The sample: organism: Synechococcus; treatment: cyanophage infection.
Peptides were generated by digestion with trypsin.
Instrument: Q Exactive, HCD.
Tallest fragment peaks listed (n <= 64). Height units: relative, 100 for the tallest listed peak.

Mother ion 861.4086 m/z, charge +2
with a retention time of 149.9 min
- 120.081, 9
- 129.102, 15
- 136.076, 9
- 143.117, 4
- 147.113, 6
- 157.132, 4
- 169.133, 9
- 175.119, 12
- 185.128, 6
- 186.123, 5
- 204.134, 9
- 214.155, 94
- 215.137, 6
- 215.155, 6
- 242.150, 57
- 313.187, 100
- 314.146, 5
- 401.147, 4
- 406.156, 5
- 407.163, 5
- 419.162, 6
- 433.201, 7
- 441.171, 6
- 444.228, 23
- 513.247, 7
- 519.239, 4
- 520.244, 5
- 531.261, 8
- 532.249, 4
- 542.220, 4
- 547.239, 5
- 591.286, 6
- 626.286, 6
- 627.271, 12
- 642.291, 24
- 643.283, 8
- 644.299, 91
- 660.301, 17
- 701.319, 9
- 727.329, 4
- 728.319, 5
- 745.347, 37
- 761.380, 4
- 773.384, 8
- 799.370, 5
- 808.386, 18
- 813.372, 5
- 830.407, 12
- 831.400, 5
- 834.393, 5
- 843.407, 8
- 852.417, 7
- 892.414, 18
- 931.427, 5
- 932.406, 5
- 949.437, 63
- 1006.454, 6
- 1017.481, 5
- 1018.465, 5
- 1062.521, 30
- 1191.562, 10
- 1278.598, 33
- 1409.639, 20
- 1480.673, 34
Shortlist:
1. [Carbamidomethyl]-AIAMSELGFTPNNDGK | more likely than not, 70%
Annotation:
mz,ion
120.081,imm(F)
129.102,y1-H2O
147.113,y1
157.132,int IA-CO
185.128,int IA
186.123,y2-H2O
204.134,y2
214.155,a2
242.150,b2
313.187,b3
419.162,int AMSE
433.201,y4
441.171,int PNND
444.228,b4
513.247,b5-H2O
531.261,b5
626.286,y6-H2O
627.271,y6-NH3
642.291,b6-H2O
644.299,y6
660.301,b6
728.319,y7-NH3
745.347,y7
773.384,b7
830.407,b8
892.414,y8
931.427,y9-H2O
932.406,y9-NH3
949.437,y9
1062.521,y10
1191.562,y11
1278.598,y12
1409.639,y13
1480.673,y14